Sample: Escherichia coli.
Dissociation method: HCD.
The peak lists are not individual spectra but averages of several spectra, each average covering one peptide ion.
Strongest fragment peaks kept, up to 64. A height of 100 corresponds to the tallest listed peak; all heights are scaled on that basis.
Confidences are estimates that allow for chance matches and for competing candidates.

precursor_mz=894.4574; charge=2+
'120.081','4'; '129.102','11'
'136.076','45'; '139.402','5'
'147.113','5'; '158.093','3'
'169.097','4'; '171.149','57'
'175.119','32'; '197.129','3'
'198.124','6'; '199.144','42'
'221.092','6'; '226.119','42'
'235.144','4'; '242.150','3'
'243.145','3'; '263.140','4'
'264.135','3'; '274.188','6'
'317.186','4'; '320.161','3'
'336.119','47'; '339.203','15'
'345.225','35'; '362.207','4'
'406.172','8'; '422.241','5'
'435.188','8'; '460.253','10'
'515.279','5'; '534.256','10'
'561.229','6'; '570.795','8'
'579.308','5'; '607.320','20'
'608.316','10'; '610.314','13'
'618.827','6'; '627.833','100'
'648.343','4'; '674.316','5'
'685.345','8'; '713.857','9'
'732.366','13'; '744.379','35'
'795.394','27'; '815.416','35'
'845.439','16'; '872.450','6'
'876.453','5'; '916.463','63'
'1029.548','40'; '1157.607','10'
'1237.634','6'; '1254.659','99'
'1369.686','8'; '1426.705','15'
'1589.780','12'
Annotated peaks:
mz,ion
120.081,immonium F
136.076,immonium Y
158.093,y(1)-NH3
171.149,a(2)
175.119,y(1)
198.124,internal PQ-CO
199.144,b(2)
221.092,internal YG
226.119,internal PQ
235.144,internal VY-CO
242.150,internal QL
263.140,internal VY
274.188,y(2)
320.161,internal VYG
336.119,internal YGD
339.203,internal PQL
345.225,y(3)
362.207,b(3)
435.188,internal VYGD
460.253,y(4)
515.279,y(9)²⁺
534.256,b(5)
570.795,y(10)-NH3²⁺
579.308,y(10)²⁺
607.320,y(5)
608.316,y(5)+i
618.827,y(11)-H2O²⁺
627.833,y(11)²⁺
648.343,internal PQLTAH
685.345,y(12)²⁺
713.857,y(13)²⁺
744.379,y(6)
795.394,y(14)²⁺
815.416,y(7)
872.450,b(8)
916.463,y(8)
1029.548,y(9)
1157.607,y(10)
1237.634,y(11)-NH3
1254.659,y(11)
1369.686,y(12)
1426.705,y(13)
1589.780,y(14)
Interpretation: VVYGDPQLTAHFDAVR
Conf.: 0.99
Other candidates: none
Molecular formula: C81H122N22O24
Calculated mass: 1786.9002 Da
Intensity explained: 89%
Taxon: Escherichia coli